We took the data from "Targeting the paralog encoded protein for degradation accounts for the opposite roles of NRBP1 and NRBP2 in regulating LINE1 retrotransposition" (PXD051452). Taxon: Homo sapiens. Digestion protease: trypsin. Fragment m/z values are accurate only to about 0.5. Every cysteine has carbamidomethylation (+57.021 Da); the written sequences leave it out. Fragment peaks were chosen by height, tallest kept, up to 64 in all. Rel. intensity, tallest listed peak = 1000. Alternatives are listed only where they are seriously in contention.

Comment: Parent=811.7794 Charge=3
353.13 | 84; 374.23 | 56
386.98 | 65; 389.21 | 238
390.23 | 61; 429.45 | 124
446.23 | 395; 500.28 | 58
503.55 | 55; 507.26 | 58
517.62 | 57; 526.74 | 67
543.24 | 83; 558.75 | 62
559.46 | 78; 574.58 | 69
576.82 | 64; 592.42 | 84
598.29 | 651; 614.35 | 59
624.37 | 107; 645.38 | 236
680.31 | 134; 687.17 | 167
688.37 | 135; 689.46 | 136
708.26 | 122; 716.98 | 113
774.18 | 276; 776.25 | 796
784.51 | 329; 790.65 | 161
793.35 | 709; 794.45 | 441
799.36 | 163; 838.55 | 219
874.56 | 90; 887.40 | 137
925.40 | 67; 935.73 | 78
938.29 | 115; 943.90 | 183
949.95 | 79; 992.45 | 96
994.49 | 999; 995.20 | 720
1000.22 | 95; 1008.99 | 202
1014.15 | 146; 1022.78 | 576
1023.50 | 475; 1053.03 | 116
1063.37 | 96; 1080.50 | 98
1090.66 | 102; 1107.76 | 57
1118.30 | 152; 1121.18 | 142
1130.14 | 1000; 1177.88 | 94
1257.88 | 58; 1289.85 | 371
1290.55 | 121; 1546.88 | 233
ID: [Delta:H(2)C(2)]-FGAQLAHIQALISGIEAQLGDVR (0.80)
Marked peaks: 1130.14 = b_22^2+, 994.49 = b_19^2+, 1022.78 = b_20^2+, 446.23 = y_4, 1289.85 = b_12, 774.18 = b_15^2+, 389.21 = y_3, 645.38 = b_12^2+, 1546.88 = b_15, 838.55 = b_16^2+, 1014.15 = b_20-H2O^2+, 1121.18 = b_22-H2O^2+, 887.40 = y_8, 938.29 = b_18^2+, 1080.50 = b_21^2+, 992.45 = b_9, 543.24 = b_5, 559.46 = y_5, 390.23 = y_3 13C, 614.35 = b_6